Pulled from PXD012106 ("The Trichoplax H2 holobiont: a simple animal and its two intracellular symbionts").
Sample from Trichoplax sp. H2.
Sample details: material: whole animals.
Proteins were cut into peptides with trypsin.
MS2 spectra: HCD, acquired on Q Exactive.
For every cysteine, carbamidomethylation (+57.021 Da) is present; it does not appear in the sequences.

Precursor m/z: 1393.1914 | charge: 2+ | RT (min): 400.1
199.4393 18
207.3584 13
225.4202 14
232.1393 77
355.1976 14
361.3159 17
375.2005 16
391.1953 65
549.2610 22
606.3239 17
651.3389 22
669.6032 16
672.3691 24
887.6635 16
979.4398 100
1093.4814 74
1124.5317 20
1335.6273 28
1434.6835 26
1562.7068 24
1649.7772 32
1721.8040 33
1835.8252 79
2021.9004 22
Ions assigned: 232.1393 (y2), 549.2610 (y5), 979.4398 (y9), 1093.4814 (y10), 1335.6273 (y12), 1434.6835 (y13), 1562.7068 (y14), 1649.7772 (y15), 1835.8252 (y17), 2021.9004 (y19), 391.1953 (b3), 651.3389 (b5), 375.2005 (NLF internal)
Peptide: LYNLFLSVDASQVEINPFGETTDGR (0.90)
PTMs: none
Molecular formula: C124H189N31O42
Calculated monoisotopic mass: 2784.3606 Da
Mass error: +2.7 ppm
Matched intensity: 74%
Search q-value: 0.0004
Source protein: Succinate--CoA ligase [GDP-forming] subunit beta, mitochondrial (TRIADDRAFT_55336, B3RUL6)
Residues: 224-248
Observed mass: 2784.368 Da